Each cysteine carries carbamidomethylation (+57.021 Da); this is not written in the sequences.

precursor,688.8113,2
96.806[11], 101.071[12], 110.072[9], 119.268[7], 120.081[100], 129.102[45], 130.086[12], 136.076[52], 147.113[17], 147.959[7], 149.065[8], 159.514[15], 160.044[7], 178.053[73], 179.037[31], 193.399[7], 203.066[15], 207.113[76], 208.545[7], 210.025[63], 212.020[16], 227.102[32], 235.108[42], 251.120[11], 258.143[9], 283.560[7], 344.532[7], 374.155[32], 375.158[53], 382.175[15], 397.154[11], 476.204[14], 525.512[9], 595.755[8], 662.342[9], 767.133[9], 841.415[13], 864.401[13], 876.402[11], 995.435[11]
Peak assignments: y1 (147.113); y5 (662.342); y7 (864.401); y8 (995.435); b2 (235.108); b3 (382.175); y1-H2O (129.102); y1-NH3 (130.086); y2-H2O (258.143); a2 (207.113); F immonium (120.081); Y immonium (136.076)
Interpretation: AYFMSDTREEK [almost certain]
Modifications: none | Elemental formula: C59H89N15O21S | Error: +0.2 ppm | Share of listed intensity explained: 44% | Backbone bonds with an ion: 5 of 10 | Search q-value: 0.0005 | Protein's organism: Homo sapiens | Order taken from the database: A1-Y2, S5-D6, T7-E10

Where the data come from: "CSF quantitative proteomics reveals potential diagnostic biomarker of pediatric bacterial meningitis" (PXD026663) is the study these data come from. Organism: Homo sapiens. Sample details: material: cerebrospinal fluid. Digestion was done with trypsin. MS used: Q Exactive. Where isotope peaks gave a fragment's charge, it was converted to its singly charged m/z.